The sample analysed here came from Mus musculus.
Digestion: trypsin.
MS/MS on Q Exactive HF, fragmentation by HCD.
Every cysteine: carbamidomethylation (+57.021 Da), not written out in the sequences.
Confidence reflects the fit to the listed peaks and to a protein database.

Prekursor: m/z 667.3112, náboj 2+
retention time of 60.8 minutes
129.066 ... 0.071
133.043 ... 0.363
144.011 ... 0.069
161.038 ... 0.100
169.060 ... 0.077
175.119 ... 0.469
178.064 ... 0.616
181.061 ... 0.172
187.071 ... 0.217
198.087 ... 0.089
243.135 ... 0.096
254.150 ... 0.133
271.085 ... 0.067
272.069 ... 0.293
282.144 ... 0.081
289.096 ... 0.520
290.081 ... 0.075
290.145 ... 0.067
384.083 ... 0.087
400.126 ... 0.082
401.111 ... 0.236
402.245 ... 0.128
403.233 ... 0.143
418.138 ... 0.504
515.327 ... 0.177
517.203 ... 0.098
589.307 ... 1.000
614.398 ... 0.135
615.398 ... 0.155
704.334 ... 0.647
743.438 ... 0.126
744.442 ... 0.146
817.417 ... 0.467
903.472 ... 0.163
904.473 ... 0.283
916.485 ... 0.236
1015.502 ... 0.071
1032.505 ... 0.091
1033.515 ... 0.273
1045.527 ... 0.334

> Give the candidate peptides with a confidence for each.
- CQEVIN[Deamidated]WLDR (near certain)

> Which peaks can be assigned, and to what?
175.119 -> y1+, 290.145 -> y2+, 403.233 -> y3+, 589.307 -> y4+, 704.334 -> y5+, 817.417 -> y6+, 916.485 -> y7+, 1045.527 -> y8+, 289.096 -> b2+, 418.138 -> b3+, 517.203 -> b4+, 271.085 -> b2-H2O+, 272.069 -> b2-NH3+, 400.126 -> b3-H2O+, 401.111 -> b3-NH3+, 133.043 -> a1+

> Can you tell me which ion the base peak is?
m/z 589.307 represents y4+, namely the last 4 residues (WLDR), charge 1+.